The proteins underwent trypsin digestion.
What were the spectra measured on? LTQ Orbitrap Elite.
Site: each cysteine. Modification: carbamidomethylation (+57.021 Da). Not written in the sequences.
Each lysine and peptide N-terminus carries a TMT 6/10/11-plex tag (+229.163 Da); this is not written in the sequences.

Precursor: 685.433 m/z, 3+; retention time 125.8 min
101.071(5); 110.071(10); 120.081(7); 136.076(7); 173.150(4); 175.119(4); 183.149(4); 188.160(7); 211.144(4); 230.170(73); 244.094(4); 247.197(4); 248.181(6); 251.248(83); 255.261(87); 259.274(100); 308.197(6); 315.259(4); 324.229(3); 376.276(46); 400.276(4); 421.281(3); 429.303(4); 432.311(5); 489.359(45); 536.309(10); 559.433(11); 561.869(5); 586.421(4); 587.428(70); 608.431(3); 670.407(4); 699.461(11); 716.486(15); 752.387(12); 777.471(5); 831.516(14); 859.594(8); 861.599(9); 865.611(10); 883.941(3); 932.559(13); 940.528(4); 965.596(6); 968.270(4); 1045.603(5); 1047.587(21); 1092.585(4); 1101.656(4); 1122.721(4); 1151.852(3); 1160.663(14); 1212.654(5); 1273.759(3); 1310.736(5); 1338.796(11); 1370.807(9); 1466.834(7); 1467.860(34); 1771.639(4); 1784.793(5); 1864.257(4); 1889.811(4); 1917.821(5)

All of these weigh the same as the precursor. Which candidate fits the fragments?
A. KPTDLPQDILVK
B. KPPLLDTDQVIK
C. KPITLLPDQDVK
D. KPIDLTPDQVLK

B; KPPLLDTDQVIK.

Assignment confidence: 99%
Assignments: {"tag ion": 230.170, "b1": 587.428, "y1": 376.276, "y2": 489.359, "y11": 1467.860, "y7": 1047.587, "y4": 716.486, "y5": 831.516, "y8": 1160.663, "y6": 932.559, "b8": 1338.796, "a1": 559.433, "y4-NH3": 699.461, "internal-PPLLD": 536.309, "y10": 1370.807, "internal-PPL": 308.197, "b6²⁺": 561.869, "immonium Q": 101.071, "b6": 1122.721, "internal-PPLL": 421.281, "y9": 1273.759, "internal-PLL": 324.229}